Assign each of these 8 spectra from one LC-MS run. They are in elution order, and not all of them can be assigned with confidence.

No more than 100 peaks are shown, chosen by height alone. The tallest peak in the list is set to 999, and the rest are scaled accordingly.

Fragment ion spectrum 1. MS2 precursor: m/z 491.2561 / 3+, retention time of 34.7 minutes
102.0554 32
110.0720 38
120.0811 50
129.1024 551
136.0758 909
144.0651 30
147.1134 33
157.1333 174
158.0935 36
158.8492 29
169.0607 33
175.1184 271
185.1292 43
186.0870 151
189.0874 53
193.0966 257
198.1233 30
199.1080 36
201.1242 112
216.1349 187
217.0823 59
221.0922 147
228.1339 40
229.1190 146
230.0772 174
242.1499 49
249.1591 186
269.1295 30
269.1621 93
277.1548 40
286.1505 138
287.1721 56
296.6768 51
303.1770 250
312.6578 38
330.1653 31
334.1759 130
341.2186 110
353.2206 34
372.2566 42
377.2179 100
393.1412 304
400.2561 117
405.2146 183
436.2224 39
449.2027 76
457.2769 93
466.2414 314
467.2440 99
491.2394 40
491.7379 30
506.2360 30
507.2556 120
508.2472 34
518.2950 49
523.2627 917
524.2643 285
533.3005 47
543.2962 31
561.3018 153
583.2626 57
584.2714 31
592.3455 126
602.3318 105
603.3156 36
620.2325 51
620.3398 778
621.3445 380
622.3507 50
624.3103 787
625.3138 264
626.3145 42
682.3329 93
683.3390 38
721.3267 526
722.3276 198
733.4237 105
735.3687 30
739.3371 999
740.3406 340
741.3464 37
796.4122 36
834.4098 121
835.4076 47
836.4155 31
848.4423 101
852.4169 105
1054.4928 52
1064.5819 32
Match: SKAIGYLN(deam)TGYQR
Probability: 0.99
Next best: none close
Chemical formula: C65H102N18O21
Theoretical neutral mass: 1470.7467 Da
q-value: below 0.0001
Source protein: Alpha-2-macroglobulin (A2M, P01023)
Organism: Homo sapiens
Neutral mass: 1470.746 Da
Fragment matches:
739.34  y6
523.26  y4
136.08  Imm-Y
624.31  y5
620.34  b6
721.33  y6-H2O
621.34  b6 isotope
740.34  y6 isotope
466.24  y3
524.26  y4 isotope
175.12  y1
625.31  y5 isotope
193.10  int. GY-CO
303.18  y2
722.33  y6-H2O isotope
216.13  b2
249.16  int. YL-CO
405.21  int. AIGY
157.13  int. AI-CO
221.09  int. GY
229.12  int. LN(deam)
286.15  y2-NH3
334.18  int. IGY
592.35  a6
834.41  y7-H2O
400.26  b4
201.12  int. LN(deam)-CO
733.42  b7
852.42  y7
602.33  b6-H2O
848.44  b8
467.24  y3 isotope
457.28  b5
269.16  b3-H2O
449.20  int. GYLN(deam)
217.08  int. N(deam)T
287.17  b3
189.09  int. N(deam)T-CO
1054.49  y9-H2O
622.35  b6 2nd isotope
242.15  int. AIG
835.41  y7-H2O isotope
185.13  int. AI
626.31  y5 2nd isotope
277.15  int. YL
312.66  y5 2+
741.35  y6 2nd isotope
603.32  b6-NH3
158.09  y1-NH3
199.11  b2-NH3
508.25  y8 2+
836.42  y7-H2O 2nd isotope
330.17  int. LN(deam)T
506.24  y4-NH3
198.12  b2-H2O

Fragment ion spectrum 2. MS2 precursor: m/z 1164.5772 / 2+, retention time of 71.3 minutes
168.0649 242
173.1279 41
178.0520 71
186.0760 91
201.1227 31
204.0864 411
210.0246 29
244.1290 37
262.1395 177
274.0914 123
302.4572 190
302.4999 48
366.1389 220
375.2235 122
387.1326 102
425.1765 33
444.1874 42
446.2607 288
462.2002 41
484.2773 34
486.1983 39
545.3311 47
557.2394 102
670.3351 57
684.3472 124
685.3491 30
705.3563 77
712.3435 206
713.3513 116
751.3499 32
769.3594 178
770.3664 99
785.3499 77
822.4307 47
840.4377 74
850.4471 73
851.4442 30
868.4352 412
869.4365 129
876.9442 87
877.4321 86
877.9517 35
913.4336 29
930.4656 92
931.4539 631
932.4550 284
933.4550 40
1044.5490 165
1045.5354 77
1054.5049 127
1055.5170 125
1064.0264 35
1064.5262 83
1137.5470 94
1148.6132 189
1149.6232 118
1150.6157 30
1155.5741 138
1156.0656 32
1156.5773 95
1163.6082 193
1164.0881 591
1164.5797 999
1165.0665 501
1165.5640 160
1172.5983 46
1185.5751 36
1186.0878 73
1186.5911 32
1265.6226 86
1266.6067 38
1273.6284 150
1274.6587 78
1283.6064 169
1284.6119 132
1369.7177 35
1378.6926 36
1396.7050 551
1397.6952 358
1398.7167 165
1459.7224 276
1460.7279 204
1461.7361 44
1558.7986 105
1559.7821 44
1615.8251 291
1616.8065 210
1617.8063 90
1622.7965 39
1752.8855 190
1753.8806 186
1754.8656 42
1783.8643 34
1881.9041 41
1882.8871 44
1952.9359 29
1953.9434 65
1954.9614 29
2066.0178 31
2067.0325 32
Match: SITC(cam)IHGVWTQLPQ(deam)C(cam)VAIDK isolated at M+1
Probability: 0.90
Next best: none close
Chemical formula: C102H163N27O31S2
Theoretical neutral mass: 2326.1450 Da
Source protein: Complement factor H (CFH, P08603)
Organism: Homo sapiens
Neutral mass: 2327.140 Da (M+1 peak)
Fragment matches:
931.45  y8
1396.71  b12
868.44  b8
1615.83  y14
446.26  y4
932.46  y8 isotope
1459.72  y12
712.34  b6
1460.73  y12 isotope
1752.89  y15
1753.88  y15 isotope
769.36  b7
262.14  y2
1283.61  b11
1044.55  y9
1273.63  y11
1155.57  b10
1284.61  b11 isotope
869.44  b8 isotope
1054.50  b9
1055.52  b9 isotope
684.35  a6
375.22  y3
713.35  b6 isotope
1558.80  y13
387.13  int. PQ(deam)C(cam)
557.24  int. PQ(deam)C(cam)VA
770.37  b7 isotope
1156.58  b10 isotope
1137.55  b10-H2O
876.94  y15 2+
1265.62  b11-H2O
1064.53  y18 2+ isotope
705.36  y6
840.44  a8
1953.94  b17 isotope
545.33  y5
1172.60  y10
1461.74  y12 2nd isotope
444.19  b4-H2O
173.13  a2
462.20  b4
1881.90  b16
933.46  y8 2nd isotope
1622.80  b14
486.20  int. PQ(deam)C(cam)V
1266.61  b11-NH3
244.13  y2-H2O
1378.69  b12-H2O
1064.03  y18 2+
2067.03  b18 isotope
751.35  b7-H2O
201.12  b2
2066.02  b18
685.35  a6 isotope
913.43  y8-H2O
1954.96  b17 2nd isotope
1952.94  b17

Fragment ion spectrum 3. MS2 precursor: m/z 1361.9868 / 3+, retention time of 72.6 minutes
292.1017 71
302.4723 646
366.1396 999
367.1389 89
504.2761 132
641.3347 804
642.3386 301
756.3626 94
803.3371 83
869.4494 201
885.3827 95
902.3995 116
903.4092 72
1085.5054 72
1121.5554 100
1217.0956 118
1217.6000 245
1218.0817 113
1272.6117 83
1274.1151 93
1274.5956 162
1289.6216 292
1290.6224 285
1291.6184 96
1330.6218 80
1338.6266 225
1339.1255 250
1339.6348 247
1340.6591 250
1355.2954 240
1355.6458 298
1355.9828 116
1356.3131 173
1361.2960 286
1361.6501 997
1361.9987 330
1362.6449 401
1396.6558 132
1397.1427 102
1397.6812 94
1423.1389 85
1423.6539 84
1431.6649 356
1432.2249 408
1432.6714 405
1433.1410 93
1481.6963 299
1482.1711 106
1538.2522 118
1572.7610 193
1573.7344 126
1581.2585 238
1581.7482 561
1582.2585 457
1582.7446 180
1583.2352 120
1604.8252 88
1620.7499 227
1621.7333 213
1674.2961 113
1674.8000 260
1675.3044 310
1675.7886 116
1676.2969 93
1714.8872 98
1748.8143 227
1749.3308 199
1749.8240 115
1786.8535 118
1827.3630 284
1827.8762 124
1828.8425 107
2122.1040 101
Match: VSNGAGTM(ox)SVSLVADENPFAQGALKSEDC(cam)FILDHGKDGK isolated at M+3
Probability: 0.75
Next best: VSNGAGTM(ox)SVSLVADEN(deam)PFAQGALKSEDC(cam)FILDHGKDGK isolated at M+2 0.10
Source protein: Gelsolin (GSN, P06396)
Organism: Homo sapiens
Neutral mass: 4082.939 Da (M+3 peak)
Fragment matches under the best match:
641.33  y6
1581.75  y29 2+ isotope
1582.26  y29 2+ 2nd isotope
1431.66  y26 2+
1675.30  y31 2+ 2nd isotope
642.34  y6 isotope
1289.62  y11
1290.62  y11 isotope
1674.80  y31 2+ isotope
1339.13  y24 2+ isotope
1339.63  y24 2+ 2nd isotope
1217.60  y22 2+ isotope
1355.30  prec-NH3 3+
1581.26  y29 2+
1748.81  y15
1620.75  y14
1338.63  y24 2+
869.45  y8
1572.76  y29-NH3 2+
1274.60  b26 2+
1396.66  b28 2+
504.28  y5
1217.10  y22 2+
902.40  b10-H2O
1749.82  y15 isotope
1674.30  y31 2+
1291.62  y11 2nd isotope
756.36  y7
1274.12  y23 2+
1423.14  y26-NH3 2+
803.34  b9-H2O
1272.61  b14-H2O
1330.62  b27-NH3 2+
903.41  b10-H2O isotope

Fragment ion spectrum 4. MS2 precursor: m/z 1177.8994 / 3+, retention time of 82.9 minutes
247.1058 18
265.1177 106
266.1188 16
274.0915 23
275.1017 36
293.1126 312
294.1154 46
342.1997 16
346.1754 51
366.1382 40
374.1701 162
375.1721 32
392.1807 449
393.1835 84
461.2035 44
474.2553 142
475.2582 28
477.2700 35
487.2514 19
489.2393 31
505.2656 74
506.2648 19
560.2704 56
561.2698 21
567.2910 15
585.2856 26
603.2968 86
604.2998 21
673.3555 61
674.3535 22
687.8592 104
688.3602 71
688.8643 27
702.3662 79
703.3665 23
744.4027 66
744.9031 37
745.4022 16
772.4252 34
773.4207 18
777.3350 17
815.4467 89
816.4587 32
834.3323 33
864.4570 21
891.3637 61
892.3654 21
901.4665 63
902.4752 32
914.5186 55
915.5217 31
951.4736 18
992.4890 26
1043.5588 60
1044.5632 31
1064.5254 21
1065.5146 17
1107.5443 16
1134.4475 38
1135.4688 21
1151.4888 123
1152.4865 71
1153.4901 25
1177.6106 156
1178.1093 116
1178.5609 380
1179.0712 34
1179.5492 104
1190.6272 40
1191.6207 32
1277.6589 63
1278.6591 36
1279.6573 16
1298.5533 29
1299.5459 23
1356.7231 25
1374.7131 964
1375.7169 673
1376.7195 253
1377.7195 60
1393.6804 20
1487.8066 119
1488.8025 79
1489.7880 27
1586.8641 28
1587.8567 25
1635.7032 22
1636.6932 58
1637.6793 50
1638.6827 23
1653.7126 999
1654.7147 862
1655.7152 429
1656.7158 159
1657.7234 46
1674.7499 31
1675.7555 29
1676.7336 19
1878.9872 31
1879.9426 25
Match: IIDEEGVESINDMFHENAMLQTENNNLRVR isolated at M+1
Probability: 0.55
Next best: LRTVDTDSHAEQGPAQQPQAQVEDADAFEHIK 0.05
Neutral mass: 3530.676 Da (M+1 peak)
Fragment matches under the best match:
744.40  y12 2+
901.47  y15 2+
744.90  y12 2+ isotope
1356.72  y11
342.20  b3
745.40  y12 2+ 2nd isotope

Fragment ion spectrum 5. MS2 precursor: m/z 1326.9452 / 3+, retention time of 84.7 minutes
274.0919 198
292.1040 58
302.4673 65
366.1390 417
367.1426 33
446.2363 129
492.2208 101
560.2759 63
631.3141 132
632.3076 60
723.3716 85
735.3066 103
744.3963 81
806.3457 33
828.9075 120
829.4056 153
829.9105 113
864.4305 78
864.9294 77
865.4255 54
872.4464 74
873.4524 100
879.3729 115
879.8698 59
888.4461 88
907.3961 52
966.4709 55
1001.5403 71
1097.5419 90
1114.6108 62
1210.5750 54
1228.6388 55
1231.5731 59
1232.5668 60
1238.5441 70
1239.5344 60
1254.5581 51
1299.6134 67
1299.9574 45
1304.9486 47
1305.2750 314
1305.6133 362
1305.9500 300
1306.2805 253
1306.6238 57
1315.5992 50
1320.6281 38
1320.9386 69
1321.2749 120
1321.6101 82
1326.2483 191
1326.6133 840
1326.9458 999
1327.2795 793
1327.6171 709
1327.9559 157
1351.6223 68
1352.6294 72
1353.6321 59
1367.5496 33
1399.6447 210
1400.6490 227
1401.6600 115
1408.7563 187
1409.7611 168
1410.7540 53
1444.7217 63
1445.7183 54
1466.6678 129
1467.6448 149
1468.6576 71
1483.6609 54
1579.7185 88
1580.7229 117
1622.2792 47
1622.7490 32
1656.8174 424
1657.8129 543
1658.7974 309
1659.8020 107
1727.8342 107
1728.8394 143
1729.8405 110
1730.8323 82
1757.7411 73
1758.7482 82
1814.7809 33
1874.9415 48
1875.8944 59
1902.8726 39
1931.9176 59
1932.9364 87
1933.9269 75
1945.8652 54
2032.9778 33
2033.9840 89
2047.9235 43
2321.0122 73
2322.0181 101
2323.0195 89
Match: YRGDQDATMSILDISM(ox)MTGFAPDTDDLKQ(deam)LANGVDR isolated at M+1
Probability: 0.70
Next best: none close
Neutral mass: 3977.814 Da (M+1 peak)
Fragment matches:
1326.95  prec 3+ isotope
1326.61  prec 3+
1327.28  prec 3+ 2nd isotope
1327.62  prec 3+ 3rd isotope
1657.81  y15
1305.61  prec-CH4SO 3+ isotope
1305.28  prec-CH4SO 3+
1305.95  prec-CH4SO 3+ 2nd isotope
1306.28  prec-CH4SO 3+ 3rd isotope
829.41  y15 2+
1728.84  y16
631.31  y6
1466.67  b13
446.24  y4
1321.27  prec-NH3 3+ isotope
1580.72  b14 isotope
829.91  y15 2+ isotope
1729.84  y16 isotope
735.31  b6
492.22  b4
2322.02  b21 isotope
873.45  y8
2323.02  b21 2nd isotope
2033.98  y19
1579.72  b14
1932.94  y18
723.37  y13 2+
1321.61  prec-NH3 3+ 2nd isotope
1730.83  y16 2nd isotope
744.40  y7
1933.93  y18 isotope
2321.01  b21
1352.63  b12 isotope
1001.54  y9
1238.54  b11
1320.94  prec-NH3 3+
1351.62  b12
560.28  y5
1114.61  y10
1875.89  y17
1353.63  b12 2nd isotope
907.40  b8
1622.28  y30 2+
1320.63  prec-H2O 3+
806.35  b7

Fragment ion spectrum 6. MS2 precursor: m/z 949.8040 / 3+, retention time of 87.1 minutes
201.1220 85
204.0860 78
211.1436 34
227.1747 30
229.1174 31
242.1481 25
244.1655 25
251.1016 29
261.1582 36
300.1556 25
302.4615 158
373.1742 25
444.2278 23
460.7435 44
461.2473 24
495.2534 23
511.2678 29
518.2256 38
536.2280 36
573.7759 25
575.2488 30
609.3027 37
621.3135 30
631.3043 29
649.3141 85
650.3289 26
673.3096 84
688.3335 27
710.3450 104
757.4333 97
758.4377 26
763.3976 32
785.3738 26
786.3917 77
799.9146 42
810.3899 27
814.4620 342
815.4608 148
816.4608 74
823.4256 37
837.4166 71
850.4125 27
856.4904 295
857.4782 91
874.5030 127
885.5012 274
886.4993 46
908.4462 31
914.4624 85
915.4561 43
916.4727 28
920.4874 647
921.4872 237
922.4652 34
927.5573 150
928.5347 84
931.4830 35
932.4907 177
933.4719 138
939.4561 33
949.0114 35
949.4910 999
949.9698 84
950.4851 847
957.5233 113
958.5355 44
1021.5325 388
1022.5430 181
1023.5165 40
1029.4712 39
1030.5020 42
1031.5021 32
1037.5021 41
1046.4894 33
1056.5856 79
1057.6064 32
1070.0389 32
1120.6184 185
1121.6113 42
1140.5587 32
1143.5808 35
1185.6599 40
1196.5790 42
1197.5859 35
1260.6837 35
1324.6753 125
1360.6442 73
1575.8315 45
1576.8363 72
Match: AN(deam)LSSQALQMSLDYGFVTPLTSM(ox)SIR
Probability: 0.80
Next best: ANLSSQ(deam)ALQMSLDYGFVTPLTSM(ox)SIR 0.05
Source protein: Inter-alpha-trypsin inhibitor heavy chain H1 (ITIH1, P19827)
Organism: Homo sapiens
Neutral mass: 2846.390 Da
Fragment matches under the best match:
920.49  y8
1021.53  y9
856.49  y8-CH4SO
921.49  y8 isotope
1120.62  y10
1022.54  y9 isotope
1324.68  y12
710.35  y6
914.46  b9
673.31  b7
786.39  b8
1360.64  b13
460.74  y8 2+
609.30  y5
823.43  y7
1260.68  y12-CH4SO
511.27  y9 2+
300.16  b3
461.25  y8 2+ isotope
444.23  int. ALQM

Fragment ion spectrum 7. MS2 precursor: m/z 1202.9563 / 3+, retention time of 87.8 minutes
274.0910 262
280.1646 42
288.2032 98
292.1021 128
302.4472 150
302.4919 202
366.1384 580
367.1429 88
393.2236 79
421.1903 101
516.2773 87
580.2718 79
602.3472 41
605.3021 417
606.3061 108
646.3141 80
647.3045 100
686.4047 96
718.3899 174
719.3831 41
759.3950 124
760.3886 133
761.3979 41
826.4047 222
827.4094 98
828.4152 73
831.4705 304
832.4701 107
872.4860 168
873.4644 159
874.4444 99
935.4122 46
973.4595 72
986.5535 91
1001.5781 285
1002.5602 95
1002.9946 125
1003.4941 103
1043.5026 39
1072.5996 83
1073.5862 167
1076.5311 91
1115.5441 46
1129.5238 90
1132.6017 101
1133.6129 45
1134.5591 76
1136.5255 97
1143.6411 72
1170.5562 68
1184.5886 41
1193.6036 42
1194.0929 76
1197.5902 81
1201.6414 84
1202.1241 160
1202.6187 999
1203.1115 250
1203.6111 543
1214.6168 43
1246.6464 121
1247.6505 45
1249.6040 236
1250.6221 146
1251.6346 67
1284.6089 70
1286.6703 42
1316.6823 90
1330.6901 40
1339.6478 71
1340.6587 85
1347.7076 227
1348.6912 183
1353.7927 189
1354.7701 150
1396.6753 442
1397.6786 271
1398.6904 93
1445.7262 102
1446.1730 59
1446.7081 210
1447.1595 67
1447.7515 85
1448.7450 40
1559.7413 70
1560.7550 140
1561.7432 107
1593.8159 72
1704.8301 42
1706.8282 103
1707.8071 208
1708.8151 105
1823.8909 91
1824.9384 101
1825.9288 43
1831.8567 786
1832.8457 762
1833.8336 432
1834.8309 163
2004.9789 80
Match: LEVAN(deam)M(ox)QAELVAKPSVSVEFVTNMGIIIPDFAR isolated at M+1
Probability: 0.65
Next best: LEVANM(ox)Q(deam)AELVAKPSVSVEFVTNMGIIIPDFAR isolated at M+1 0.20
Source protein: Apolipoprotein B-100 (APOB, P04114)
Organism: Homo sapiens
Neutral mass: 3605.847 Da (M+1 peak)
Fragment matches under the best match:
1202.62  prec 3+
605.30  y5
831.47  y7
1001.58  y9
1347.71  y12
718.39  y6
1246.65  y11
606.31  y5 isotope
832.47  y7 isotope
1132.60  y10
1197.59  b11-H2O
393.22  y3
1593.82  y14
1133.61  y10 isotope
1247.65  y11 isotope
1330.69  y12-NH3

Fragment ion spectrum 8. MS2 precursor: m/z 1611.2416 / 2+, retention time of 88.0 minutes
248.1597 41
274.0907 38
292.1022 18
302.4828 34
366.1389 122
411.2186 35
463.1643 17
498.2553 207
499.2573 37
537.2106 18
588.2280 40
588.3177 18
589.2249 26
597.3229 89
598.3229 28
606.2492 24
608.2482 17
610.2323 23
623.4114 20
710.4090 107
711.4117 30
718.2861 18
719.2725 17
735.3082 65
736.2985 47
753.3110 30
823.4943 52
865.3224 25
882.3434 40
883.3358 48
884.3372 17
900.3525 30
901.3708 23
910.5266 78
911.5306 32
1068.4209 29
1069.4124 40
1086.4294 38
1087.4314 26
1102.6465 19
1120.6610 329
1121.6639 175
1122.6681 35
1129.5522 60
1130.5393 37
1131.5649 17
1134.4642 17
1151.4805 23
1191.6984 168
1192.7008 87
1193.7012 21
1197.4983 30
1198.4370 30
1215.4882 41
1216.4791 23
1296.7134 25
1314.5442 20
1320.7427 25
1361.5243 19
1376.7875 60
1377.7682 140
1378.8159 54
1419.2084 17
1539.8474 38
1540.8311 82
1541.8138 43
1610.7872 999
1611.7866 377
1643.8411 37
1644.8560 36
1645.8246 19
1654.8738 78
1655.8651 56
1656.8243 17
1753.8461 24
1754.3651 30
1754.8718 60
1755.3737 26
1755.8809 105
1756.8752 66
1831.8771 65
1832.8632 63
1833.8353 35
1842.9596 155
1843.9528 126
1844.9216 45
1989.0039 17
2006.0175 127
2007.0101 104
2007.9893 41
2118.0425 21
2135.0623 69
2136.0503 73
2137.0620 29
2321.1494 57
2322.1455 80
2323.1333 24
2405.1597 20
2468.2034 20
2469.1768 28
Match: EYANQFM(ox)WEYSTNYGQ(deam)APLSLLVSYTK isolated at M+1
Probability: 0.90
Next best: none close
Chemical formula: C148H210N32O47S
Theoretical neutral mass: 3219.4747 Da
Source protein: Vitamin D-binding protein (GC, P02774)
Organism: Homo sapiens
Neutral mass: 3220.469 Da (M+1 peak)
Fragment matches:
1120.66  y10
498.26  y4
1121.66  y10 isotope
1191.70  y11
1842.96  y17
1377.77  y13
2006.02  y18
1843.95  y17 isotope
710.41  y6
2007.01  y18 isotope
597.32  y5
1192.70  y11 isotope
1540.83  y14
2322.15  y20 isotope
910.53  y8
1654.87  y15
2136.05  y19 isotope
2135.06  y19
735.31  b6-H2O
2321.15  y20
1655.87  y15 isotope
823.49  y7
883.34  b7-NH3
736.30  b6-NH3
248.16  y2
1215.49  b9
1069.41  b8-NH3
882.34  b7-H2O
1086.43  b8
499.26  y4 isotope
411.22  y3
1122.67  y10 2nd isotope
911.53  y8 isotope
711.41  y6 isotope
753.31  b6
900.35  b7
1198.44  b9-NH3
2137.06  y19 2nd isotope
1068.42  b8-H2O
598.32  y5 isotope
1087.43  b8 isotope
1320.74  y12
606.25  b5
2323.13  y20 2nd isotope
1151.48  b9-CH4SO
610.23  int. FM(ox)WE
1193.70  y11 2nd isotope
2118.04  y19-NH3
623.41  int. PLSLLV
1314.54  b10-CH4SO
2468.20  y21
1102.65  y10-H2O
1361.52  b10-NH3
537.21  int. NQFM(ox)
463.16  int. M(ox)WE
884.34  b7-NH3 isotope

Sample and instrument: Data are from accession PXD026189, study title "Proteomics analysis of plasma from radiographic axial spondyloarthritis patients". The sample was sourced from Homo sapiens. Plasma depleted of six abundant proteins (Hu6 affinity cartridge), short SDS-PAGE migration, single band excised, trypsin digestion, label-free LC-MS/MS on Q Exactive HF. Sample conditions: material: depleted plasma; time: baseline; treatment: none (pre-treatment); clinical group: axial spondyloarthritis, non-responder. The peptides come from proteins digested with trypsin. Instrument = Q Exactive HF.